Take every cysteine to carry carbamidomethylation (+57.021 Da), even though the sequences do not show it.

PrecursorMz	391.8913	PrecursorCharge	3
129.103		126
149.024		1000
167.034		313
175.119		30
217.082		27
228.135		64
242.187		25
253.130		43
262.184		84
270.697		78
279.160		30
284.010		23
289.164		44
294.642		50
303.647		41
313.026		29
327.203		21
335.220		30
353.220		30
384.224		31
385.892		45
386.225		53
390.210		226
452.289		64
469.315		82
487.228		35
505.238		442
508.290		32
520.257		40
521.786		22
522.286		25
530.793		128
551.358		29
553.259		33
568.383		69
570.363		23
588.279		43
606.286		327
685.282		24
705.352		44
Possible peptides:
- LKVQVTDTNR	0.99
Elemental formula: C49H88N16O17; Monoisotopic mass: 1172.6513 Da; Error: +0.6 ppm; Bonds covered: 8 of 9; Protein match: Exocyst complex component 6 (EXOC6, Q8TAG9); Residues: 90-99; Residues the ladder does not order: V3-Q4
Fragment annotation:
129.103		126 none
149.024		1000 none
167.034		313 none
175.119		30 y1
217.082		27 TD internal
228.135		64 VQ internal
242.187		25 b2
253.130		43 none
262.184		84 none
270.697		78 none
279.160		30 none
284.010		23 none
289.164		44 y2
294.642		50 y5-18^2
303.647		41 y5^2
313.026		29 none
327.203		21 VQV internal
335.220		30 b6^2
353.220		30 none
384.224		31 none
385.892		45 prec-18^3
386.225		53 prec-18^3+i
390.210		226 y3
452.289		64 b4-17
469.315		82 b4
487.228		35 y4-18
505.238		442 y4
508.290		32 none
520.257		40 none
521.786		22 y9-18^2
522.286		25 y9-18^2+i
530.793		128 y9^2
551.358		29 b5-17
553.259		33 none
568.383		69 b5
570.363		23 none
588.279		43 y5-18
606.286		327 y5
685.282		24 none
705.352		44 y6

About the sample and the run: The sample comes from Homo sapiens. The proteins underwent trypsin digestion. Dissociation method: HCD.